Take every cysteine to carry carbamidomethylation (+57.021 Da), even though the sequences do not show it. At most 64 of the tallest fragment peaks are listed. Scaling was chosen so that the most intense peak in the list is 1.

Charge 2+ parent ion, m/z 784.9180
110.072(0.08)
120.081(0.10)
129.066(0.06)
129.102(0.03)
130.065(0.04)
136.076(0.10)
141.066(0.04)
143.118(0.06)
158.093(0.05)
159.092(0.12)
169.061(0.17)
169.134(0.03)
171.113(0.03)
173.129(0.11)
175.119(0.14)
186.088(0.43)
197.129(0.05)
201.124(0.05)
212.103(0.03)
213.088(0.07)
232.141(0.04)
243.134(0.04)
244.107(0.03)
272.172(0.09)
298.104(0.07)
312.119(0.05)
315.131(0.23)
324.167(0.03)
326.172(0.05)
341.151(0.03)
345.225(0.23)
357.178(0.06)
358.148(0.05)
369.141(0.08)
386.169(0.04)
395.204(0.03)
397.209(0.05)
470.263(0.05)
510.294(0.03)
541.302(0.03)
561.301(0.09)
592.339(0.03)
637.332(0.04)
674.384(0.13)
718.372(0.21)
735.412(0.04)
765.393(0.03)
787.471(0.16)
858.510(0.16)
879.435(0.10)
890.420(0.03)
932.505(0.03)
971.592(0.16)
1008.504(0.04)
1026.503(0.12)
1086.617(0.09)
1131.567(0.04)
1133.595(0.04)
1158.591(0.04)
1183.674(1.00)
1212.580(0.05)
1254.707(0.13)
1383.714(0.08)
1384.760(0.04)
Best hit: GQEAPDLALLTDGLR
P(correct): 0.99
Share of listed intensity explained: 62%
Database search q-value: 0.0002
From protein: sulfate adenylyltransferase (cysNC, A0ABY3YWD7)
Precursor neutral mass: 1567.821 Da
Fragment assignments:
- 143.118: internal GL-CO
- 158.093: a2
- 169.061: b2-NH3
- 171.113: internal GL
- 175.119: y1
- 186.088: b2
- 213.088: internal PD
- 298.104: b3-NH3
- 315.131: b3
- 326.172: internal PDL
- 345.225: y3
- 369.141: b4-NH3
- 386.169: b4
- 397.209: internal APDL
- 510.294: internal PDLAL
- 561.301: y5
- 592.339: y11++
- 674.384: y6
- 787.471: y7
- 858.510: y8
- 971.592: y9
- 1086.617: y10
- 1183.674: y11
- 1254.707: y12

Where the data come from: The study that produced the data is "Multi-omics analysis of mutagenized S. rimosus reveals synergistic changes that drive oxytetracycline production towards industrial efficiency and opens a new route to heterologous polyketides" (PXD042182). The sample was taken from Streptomyces rimosus subsp. rimosus. Conditions of this sample: material: cells. The protease used was trypsin. Instrument: Q Exactive HF. Where isotope peaks gave a fragment's charge, it was converted to its singly charged m/z.